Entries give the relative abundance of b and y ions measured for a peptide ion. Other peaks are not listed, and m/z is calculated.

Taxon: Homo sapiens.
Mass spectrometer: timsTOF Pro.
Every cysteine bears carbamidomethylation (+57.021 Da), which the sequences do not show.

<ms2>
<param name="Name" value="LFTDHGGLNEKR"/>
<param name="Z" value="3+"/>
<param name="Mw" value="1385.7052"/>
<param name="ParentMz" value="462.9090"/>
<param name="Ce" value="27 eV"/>
<moz>303.214 330.195 421.214 432.257 455.746 477.234 513.260 546.299 563.784 606.804 637.318 659.383 671.315 716.405 773.426 910.485 1025.512</moz>
<y>107 244 320 102 711 213 444 249 369 329 405 271 289 609 1000 333 276</y>
<ann>"y2" "y5(2+)" "b8(2+)" "y3" "y8(2+)" "b4" "y9(2+)" "y4" "y10(2+)" "b11(2+)" "y11(2+)" "y5" "b6" "y6" "y7" "y8" "y9"</ann>
</ms2>

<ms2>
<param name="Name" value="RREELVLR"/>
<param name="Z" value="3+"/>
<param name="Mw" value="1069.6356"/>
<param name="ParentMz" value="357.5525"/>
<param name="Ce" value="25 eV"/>
<moz>286.151 288.203 342.693 387.271 457.775 500.355 629.398 758.441</moz>
<y>556 1000 596 222 636 101 101 101</y>
<ann>"b4(2+)" "y2" "b5(2+)" "y3" "y7(2+)" "y4" "y5" "y6"</ann>
</ms2>

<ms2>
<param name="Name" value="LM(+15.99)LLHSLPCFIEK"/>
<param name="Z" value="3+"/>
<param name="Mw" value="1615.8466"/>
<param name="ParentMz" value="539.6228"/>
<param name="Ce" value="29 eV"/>
<moz>261.127 276.155 356.197 374.211 389.239 487.295 536.308 541.280 565.787 624.354 678.871 696.339 711.386 752.389 793.391 824.470 906.475 993.507</moz>
<y>207 914 314 371 1000 171 300 271 814 164 243 364 400 600 786 150 93 193</y>
<ann>"b2" "y2" "b6(2+)" "b3" "y3" "b4" "y4" "b9(2+)" "y9(2+)" "b5" "y11(2+)" "y5" "b6" "y12(2+)" "y6" "b7" "y7" "y8"</ann>
</ms2>

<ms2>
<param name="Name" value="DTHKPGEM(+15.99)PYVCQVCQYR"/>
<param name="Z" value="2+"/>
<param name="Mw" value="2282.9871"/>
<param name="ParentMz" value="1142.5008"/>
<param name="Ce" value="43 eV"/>
<moz>354.141 482.236 626.271 765.353 912.388 1372.614</moz>
<y>284 679 1000 123 654 519</y>
<ann>"b3" "b4" "y4" "b7" "b8" "y10"</ann>
</ms2>

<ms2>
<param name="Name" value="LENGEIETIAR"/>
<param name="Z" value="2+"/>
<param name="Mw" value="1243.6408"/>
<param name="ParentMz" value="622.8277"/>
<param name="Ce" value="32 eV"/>
<moz>243.134 246.156 357.177 359.240 414.198 460.288 543.241 589.330 656.325 702.414 785.368 831.457 888.479 1002.521 1131.564</moz>
<y>591 416 370 338 428 825 156 909 331 1000 403 136 493 688 169</y>
<ann>"b2" "y2" "b3" "y3" "b4" "y4" "b5" "y5" "b6" "y6" "b7" "y7" "y8" "y9" "y10"</ann>
</ms2>

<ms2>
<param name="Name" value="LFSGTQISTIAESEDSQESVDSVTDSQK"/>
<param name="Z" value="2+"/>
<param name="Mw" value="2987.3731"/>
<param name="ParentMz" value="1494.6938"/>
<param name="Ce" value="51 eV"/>
<moz>275.171 362.203 405.213 578.278 634.320 677.346 747.404 764.378 834.436 879.405 978.474 1065.506 1119.604 1248.647 1524.666</moz>
<y>446 598 707 1000 359 685 685 783 261 424 217 359 304 489 293</y>
<ann>"y2" "y3" "b4" "y5" "b6" "y6" "b7" "y7" "b8" "y8" "y9" "y10" "b11" "b12" "y14"</ann>
</ms2>

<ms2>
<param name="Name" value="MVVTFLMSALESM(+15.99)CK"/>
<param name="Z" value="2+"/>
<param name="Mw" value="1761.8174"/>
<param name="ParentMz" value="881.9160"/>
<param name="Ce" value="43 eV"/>
<moz>231.116 307.143 330.185 431.232 454.179 541.211 578.301 670.253 691.385 783.338 822.425 854.375 941.407 980.494 1072.447 1093.578 1185.531 1332.600 1433.647</moz>
<y>298 158 288 372 265 1000 219 335 340 335 181 270 391 112 172 60 144 47 144</y>
<ann>"b2" "y2" "b3" "b4" "y3" "y4" "b5" "y5" "b6" "y6" "b7" "y7" "y8" "b9" "y9" "b10" "y10" "y11" "y12"</ann>
</ms2>